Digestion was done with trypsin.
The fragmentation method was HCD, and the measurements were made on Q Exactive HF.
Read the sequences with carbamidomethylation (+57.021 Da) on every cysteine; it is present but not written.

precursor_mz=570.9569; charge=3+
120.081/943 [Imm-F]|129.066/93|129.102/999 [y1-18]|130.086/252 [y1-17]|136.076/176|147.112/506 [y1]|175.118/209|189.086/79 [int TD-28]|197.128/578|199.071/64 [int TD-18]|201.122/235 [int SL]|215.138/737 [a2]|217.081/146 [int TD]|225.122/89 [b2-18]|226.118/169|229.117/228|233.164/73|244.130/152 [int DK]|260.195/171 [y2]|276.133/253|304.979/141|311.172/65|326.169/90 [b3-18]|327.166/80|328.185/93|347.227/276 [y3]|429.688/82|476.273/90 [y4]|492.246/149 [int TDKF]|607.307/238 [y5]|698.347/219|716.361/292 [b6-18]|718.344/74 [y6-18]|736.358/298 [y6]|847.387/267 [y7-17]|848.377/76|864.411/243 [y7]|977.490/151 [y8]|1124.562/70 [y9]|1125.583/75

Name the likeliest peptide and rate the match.
* ELTDKFIQEMESLK - 99%